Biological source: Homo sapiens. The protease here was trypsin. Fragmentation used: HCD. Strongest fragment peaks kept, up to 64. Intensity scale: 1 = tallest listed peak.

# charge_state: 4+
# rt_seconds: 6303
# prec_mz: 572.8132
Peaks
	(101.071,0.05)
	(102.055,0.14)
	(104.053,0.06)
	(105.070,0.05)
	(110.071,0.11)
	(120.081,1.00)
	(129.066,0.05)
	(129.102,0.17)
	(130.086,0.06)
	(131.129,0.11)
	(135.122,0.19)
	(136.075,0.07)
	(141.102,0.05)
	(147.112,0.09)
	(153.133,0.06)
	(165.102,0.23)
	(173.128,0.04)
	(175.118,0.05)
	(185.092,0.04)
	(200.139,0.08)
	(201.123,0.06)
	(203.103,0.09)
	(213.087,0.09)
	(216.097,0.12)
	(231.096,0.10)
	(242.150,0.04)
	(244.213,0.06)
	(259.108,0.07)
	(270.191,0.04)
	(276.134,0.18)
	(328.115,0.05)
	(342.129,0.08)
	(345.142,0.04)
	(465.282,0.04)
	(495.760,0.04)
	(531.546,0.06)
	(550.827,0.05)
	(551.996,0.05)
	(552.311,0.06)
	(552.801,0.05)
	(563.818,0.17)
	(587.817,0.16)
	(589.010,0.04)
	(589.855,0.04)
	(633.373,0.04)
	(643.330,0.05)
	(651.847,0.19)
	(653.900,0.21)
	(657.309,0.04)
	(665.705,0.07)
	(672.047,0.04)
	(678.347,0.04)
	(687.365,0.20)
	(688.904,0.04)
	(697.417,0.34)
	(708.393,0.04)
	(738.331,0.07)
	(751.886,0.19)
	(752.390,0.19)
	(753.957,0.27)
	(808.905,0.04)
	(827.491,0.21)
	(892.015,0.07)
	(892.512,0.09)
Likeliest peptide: FQETEFLSPPRKVPRLSEK
Posterior probability: 0.90
Calculated monoisotopic mass: 2287.2325 Da; Precursor error: -3.8 ppm; Protein match: Lamina-associated polypeptide 2, isoform alpha (TMPO, P42166); Taxon: Homo sapiens; Neutral mass: 2287.224 Da
Labelled peaks:
- imm(F), 120.08
- y12^2, 697.42
- y13^2, 753.96
- y14^2, 827.49
- y11^2, 653.90
- b2, 276.13
- y1-H2O, 129.10
- imm(E), 102.06
- y1, 147.11
- y15^2 M+1, 892.51
- y15^2, 892.02
- b2-NH3, 259.11
- y1-NH3, 130.09
- imm(Q), 101.07
- y14^3, 552.00
- y12-NH3^2, 688.90
- y12^3, 465.28